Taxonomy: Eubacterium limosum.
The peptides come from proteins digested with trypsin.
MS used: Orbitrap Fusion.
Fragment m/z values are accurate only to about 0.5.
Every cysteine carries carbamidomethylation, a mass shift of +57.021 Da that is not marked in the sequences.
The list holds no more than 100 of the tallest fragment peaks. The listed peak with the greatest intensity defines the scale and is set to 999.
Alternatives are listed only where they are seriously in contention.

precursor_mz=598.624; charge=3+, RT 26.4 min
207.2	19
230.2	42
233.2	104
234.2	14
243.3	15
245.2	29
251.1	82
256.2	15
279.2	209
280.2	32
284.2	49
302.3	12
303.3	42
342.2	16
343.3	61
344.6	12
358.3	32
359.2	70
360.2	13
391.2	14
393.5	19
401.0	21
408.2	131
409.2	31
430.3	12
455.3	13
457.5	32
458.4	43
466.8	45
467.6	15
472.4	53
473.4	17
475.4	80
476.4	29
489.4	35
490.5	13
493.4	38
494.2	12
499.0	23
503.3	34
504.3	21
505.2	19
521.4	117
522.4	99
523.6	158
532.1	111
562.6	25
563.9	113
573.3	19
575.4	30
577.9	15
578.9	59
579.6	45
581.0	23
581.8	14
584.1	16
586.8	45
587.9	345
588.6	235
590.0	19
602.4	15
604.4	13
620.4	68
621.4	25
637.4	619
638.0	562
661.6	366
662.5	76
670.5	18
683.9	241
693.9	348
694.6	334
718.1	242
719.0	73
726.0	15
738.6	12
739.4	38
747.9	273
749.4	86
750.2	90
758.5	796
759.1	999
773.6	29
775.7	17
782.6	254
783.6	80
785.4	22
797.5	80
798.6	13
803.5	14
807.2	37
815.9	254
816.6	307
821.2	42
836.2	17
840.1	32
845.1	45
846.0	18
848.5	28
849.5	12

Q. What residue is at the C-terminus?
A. Arginine, R.

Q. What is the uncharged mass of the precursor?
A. Applying (m/z − 1.00728) × 3 yields 1792.850 Da.

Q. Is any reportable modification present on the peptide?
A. Negative.

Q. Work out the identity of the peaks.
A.
303.3 → y2 +KR
489.4 → y4 +GE
466.8 → y8++
523.6 → y9++ +I
587.9 → y10++ +E
637.4 → y11++ +V
693.9 → y12++ +L
758.5 → y13++ +E
815.9 → y14++ +D
279.2 → b2 +YD
408.2 → b3 +E
521.4 → b4 +L
620.4 → b5 +V
749.4 → b6 +E
503.3 → b4-H2O
251.1 → a2
409.2 → b3 iso1
490.5 → y4 iso1
621.4 → b5 iso1

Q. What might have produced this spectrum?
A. YDELVEIEQADGEKR
Est. probability: 99%
Other possibilities: -

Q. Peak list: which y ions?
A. y2, y4, y8, y9, y10, y11, y12, y13 and y14.

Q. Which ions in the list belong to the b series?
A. b2, b3, b4, b5 and b6.

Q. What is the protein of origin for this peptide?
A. V-type ATP synthase beta chain (atpB, A0AAC9QWZ0), residues 26 to 40 (not unique: other genes encoding it, 1).

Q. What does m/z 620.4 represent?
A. m/z 620.4 is labelled b5, which refers to the first 5 residues (YDELV), charge 1+.